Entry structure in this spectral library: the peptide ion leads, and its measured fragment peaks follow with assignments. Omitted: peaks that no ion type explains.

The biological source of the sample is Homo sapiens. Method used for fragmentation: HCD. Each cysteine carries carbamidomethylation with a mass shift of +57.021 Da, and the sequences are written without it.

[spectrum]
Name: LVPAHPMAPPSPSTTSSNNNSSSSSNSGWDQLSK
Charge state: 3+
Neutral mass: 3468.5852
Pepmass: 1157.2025
110.072 / 29 = Imm-H,
129.103 / 10 = y1-H2O,
130.086 / 6 = y1-NH3,
147.113 / 13 = y1,
185.165 / 43 = a2,
213.160 / 17 = b2,
234.144 / 49 = y2,
244.092 / 5 = internal DQ,
306.157 / 20 = internal PAH,
347.229 / 30 = y3,
458.258 / 8 = y4-NH3,
466.227 / 6 = internal PPSPS,
475.286 / 22 = y4,
490.312 / 6 = a5,
518.307 / 28 = b5,
590.313 / 42 = y5,
605.286 / 56 = internal PAHPMA,
733.870 / 6 = b15-H2O 2+,
746.393 / 13 = b7,
776.390 / 7 = y6,
777.392 / 13 = b16-H2O 2+,
817.436 / 100 = b8,
833.415 / 34 = y7,
920.444 / 38 = y8,
1034.485 / 20 = y9,
1080.559 / 14 = b11-H2O,
1098.575 / 44 = b11,
1121.522 / 27 = y10,
1122.511 / 15 = b23-H2O 2+,
1186.508 / 7 = y23 2+,
1187.008 / 18 = y23 2+ 13C,
1208.551 / 38 = y11,
1282.668 / 5 = b13,
1295.595 / 30 = y12,
1318.556 / 16 = y26-NH3 2+,
1382.616 / 27 = y13,
1383.619 / 27 = y13 13C,
1469.647 / 35 = y14,
1583.676 / 7 = y15
Confidence in the match: 99%

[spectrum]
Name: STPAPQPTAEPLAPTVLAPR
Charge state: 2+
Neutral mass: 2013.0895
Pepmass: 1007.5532
141.102 / 4 = internal PA-CO,
169.097 / 13 = internal PA,
189.087 / 4 = b2,
198.124 / 13 = internal PQ-CO,
199.108 / 5 = internal TP,
226.118 / 54 = internal PQ,
252.135 / 4 = internal TPA-H2O,
268.129 / 10 = b3-H2O,
270.145 / 4 = internal TPA,
272.172 / 5 = y2,
286.141 / 5 = b3,
329.182 / 4 = a4,
339.167 / 4 = b4-H2O,
343.209 / 3 = y3,
357.177 / 7 = b4,
394.208 / 13 = internal PAPQ,
399.186 / 19 = internal PTAE,
424.220 / 5 = internal PQPT,
517.825 / 4 = y10 2+,
624.296 / 9 = internal PQPTAE,
716.911 / 11 = y14 2+,
753.459 / 22 = y7,
771.935 / 6 = y15-H2O 2+,
824.503 / 5 = y8,
829.467 / 6 = y16 2+,
913.511 / 4 = y18 2+,
937.584 / 4 = y9,
1034.634 / 72 = y10,
1163.675 / 12 = y11,
1234.712 / 13 = y12,
1335.760 / 10 = y13,
1414.801 / 7 = y14-H2O,
1432.813 / 100 = y14,
1560.884 / 3 = y15,
1657.924 / 26 = y16,
1728.969 / 4 = y17
Confidence in the match: 99%

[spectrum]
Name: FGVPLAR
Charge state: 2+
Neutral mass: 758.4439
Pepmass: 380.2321
120.083 / 31 = Imm-F,
158.095 / 2 = y1-NH3,
175.121 / 11 = y1,
177.105 / 8 = a2,
183.151 / 6 = internal PL-CO,
205.100 / 29 = b2,
211.147 / 4 = internal PL,
228.653 / 7 = y4 2+,
229.132 / 3 = y2-NH3,
246.159 / 6 = y2,
282.185 / 2 = internal PLA,
304.169 / 3 = b3,
342.218 / 2 = y3-NH3,
359.245 / 9 = y3,
438.287 / 2 = y4-H2O,
439.272 / 8 = y4-NH3,
456.299 / 100 = y4,
555.368 / 6 = y5,
612.391 / 21 = y6
Confidence in the match: 99%

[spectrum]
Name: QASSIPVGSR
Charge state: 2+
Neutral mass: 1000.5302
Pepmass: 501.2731
172.108 / 6 = a2,
175.120 / 1 = y1,
182.093 / 8 = b2-H2O,
183.076 / 3 = b2-NH3,
200.103 / 8 = b2,
270.109 / 3 = b3-NH3,
287.135 / 1 = b3,
319.171 / 7 = y3,
356.157 / 2 = b4-H2O,
357.142 / 5 = b4-NH3,
418.242 / 1 = y4,
469.241 / 4 = b5-H2O,
470.230 / 2 = b5-NH3,
492.268 / 8 = precursor-H2O 2+,
497.286 / 1 = y5-H2O,
515.294 / 100 = y5,
628.380 / 3 = y6,
715.412 / 6 = y7,
802.443 / 24 = y8
Confidence in the match: 99%